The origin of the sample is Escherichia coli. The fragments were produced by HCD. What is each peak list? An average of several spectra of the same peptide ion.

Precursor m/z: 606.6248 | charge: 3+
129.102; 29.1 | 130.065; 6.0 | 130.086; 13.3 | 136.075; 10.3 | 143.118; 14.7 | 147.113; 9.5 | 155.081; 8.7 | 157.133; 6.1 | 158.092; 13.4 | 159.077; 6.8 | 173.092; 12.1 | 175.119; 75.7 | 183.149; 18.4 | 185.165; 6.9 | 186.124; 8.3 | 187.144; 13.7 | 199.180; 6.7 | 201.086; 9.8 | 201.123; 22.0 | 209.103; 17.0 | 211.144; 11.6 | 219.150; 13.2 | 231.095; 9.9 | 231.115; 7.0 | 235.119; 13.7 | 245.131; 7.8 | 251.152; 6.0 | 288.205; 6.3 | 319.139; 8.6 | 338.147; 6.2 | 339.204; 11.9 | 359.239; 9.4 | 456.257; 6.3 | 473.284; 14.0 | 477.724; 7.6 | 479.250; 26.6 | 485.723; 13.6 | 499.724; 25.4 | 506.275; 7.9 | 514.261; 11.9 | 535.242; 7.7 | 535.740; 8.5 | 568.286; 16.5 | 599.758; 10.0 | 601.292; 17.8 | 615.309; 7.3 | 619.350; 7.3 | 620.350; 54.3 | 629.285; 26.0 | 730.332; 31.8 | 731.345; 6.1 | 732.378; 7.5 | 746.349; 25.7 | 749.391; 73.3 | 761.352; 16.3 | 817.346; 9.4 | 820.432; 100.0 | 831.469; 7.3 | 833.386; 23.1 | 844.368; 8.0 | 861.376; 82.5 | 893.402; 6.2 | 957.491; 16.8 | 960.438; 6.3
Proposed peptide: DIREDTMHAEFNALR
Confidence: near certain, 99%
Also possible: none
Share of listed intensity explained: 67%
Cleavages seen: 12 of 14
From protein: HTH-type transcriptional regulator MalT (malT, P06993)
Position in protein: 441-455
Order not fixed by the main ion series: I2-E4
Identified fragments: 175.12 y1 | 288.21 y2 | 359.24 y3 | 473.28 y4 | 620.35 y5 | 749.39 y6 | 820.43 y7 | 957.49 y8 | 479.25 y8^2 | 568.29 y14^3 | 514.26 b4 | 629.29 b5 | 730.33 b6 | 861.38 b7 | 499.72 b8^2 | 535.24 b9^2 | 599.76 b10^2 | 158.09 y1-17 | 456.26 y4-17 | 732.38 y6-17 | 844.37 b7-17 | 201.12 a2 | 601.29 a5 | 833.39 a7 | 173.09 internal AE-28 | 201.09 internal AE | 209.10 internal HA | 338.15 internal HAE | 535.74 b9^2 iso1 | 731.35 b6 iso1